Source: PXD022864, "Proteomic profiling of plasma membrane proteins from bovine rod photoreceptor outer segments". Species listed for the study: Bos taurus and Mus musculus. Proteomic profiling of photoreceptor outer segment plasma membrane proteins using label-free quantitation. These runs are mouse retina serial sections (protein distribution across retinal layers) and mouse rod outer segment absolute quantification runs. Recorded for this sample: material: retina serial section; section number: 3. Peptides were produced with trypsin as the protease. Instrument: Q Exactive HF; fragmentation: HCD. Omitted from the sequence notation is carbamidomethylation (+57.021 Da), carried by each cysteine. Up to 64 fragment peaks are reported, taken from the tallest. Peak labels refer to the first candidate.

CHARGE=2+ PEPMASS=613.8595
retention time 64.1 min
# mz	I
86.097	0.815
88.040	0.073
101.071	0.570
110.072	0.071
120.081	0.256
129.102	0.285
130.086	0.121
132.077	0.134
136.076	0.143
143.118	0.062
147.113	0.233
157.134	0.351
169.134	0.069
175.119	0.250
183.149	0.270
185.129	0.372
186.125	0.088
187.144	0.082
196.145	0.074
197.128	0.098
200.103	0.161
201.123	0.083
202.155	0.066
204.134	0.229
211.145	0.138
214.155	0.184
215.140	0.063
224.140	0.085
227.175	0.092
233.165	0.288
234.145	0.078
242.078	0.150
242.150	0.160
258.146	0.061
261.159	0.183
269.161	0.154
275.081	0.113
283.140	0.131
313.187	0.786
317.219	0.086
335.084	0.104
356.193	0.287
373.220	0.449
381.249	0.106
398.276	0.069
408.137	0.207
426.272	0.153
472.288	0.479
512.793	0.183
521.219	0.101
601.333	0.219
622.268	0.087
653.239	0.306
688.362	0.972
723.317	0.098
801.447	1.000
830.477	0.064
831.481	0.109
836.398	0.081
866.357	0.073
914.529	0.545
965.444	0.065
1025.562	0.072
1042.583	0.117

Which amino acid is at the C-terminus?
Residue: arginine (R).

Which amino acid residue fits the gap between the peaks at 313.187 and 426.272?
They sit 113.085 apart, and that matches leucine or isoleucine (L/I) (residue mass 113.084).

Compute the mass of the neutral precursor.
1225.704 Da, the result of (m/z minus 1.00728) times 2.

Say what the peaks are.
175.12,y1
373.22,y3
472.29,y4
601.33,y5
688.36,y6
801.45,y7
914.53,y8
1042.58,y9
185.13,b2
313.19,b3
426.27,b4
356.19,y3-NH3
1025.56,y9-NH3
512.79,y9-H2O²⁺
157.13,a2
398.28,a4
169.13,internal-VP-CO
197.13,internal-VP
200.10,internal-AQ
201.12,internal-LS
214.16,internal-QL-CO
227.18,internal-LL
242.15,internal-QL
86.10,immonium L/I
101.07,immonium Q

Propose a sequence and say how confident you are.
LAQLLSEVPTR (99%)